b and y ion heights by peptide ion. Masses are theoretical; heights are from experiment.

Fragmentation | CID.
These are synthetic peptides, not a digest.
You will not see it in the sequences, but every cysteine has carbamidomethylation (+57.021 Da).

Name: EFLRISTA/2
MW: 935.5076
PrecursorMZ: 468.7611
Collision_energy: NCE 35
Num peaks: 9
191.103 100 y2
277.118 14 b2
278.135 43 y3
391.219 43 y4
424.237 86 b7^2
546.303 14 b4
547.320 86 y5
660.404 57 y6
746.420 43 b6

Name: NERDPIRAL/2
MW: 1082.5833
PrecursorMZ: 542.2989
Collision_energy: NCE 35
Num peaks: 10
244.093 1 b2
359.240 2 y3
400.194 2 b3
420.756 14 y7^2
441.233 13 b7^2
476.752 6 b8^2
515.221 90 b4
569.377 100 y5
684.404 4 y6
725.358 3 b6

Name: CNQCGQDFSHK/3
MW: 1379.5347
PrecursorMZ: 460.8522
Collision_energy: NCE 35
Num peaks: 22
147.113 12 y1
186.106 12 y3^2
259.640 40 y4^2
275.081 31 b2
284.172 15 y2
317.153 23 y5^2
371.204 37 y3
381.182 12 y6^2
403.139 25 b3
409.693 63 y7^2
489.709 90 y8^2
518.272 52 y4
553.738 23 y9^2
563.170 38 b4
610.759 48 y10^2
617.722 44 b10^2
620.192 17 b5
633.299 100 y5
748.250 4 b6
761.358 8 y6
818.379 12 y7
863.277 17 b7

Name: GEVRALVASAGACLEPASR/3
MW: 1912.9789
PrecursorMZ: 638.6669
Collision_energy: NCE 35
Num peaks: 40
215.624 1 y4^2
262.151 2 y2
286.140 1 b3
333.188 2 y3
398.737 2 b8^2
416.703 8 y7^2
430.241 68 y4
442.241 3 b4
452.221 8 y8^2
477.772 4 b10^2
480.732 5 y9^2
506.283 12 b11^2
513.278 1 b5
516.251 4 y10^2
541.801 27 b12^2
559.283 46 y5
595.285 10 y12^2
621.817 42 b13^2
626.362 34 b6
672.367 19 y6
678.359 47 b14^2
701.361 6 y14^2
725.430 8 b7
736.880 5 y15^2
742.880 100 b15^2
791.406 3 b16^2
796.468 5 b8
814.930 3 y16^2
826.925 15 b17^2
832.398 25 y7
864.465 4 y17^2
870.441 10 b18^2
883.500 4 b9
903.435 7 y8
954.537 3 b10
960.457 9 y9
1011.558 3 b11
1031.494 2 y10
1082.595 5 b12
1242.626 1 b13

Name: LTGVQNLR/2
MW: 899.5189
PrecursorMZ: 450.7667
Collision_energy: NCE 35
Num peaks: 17
175.119 9 y1
215.139 32 b2
265.656 2 y4^2
272.160 3 b3
288.203 6 y2
315.190 1 y5^2
343.701 21 y6^2
371.229 15 b4
394.225 34 y7^2
402.246 16 y3
499.287 4 b5
530.305 50 y4
613.330 1 b6
629.373 6 y5
686.394 100 y6
726.414 4 b7
787.442 8 y7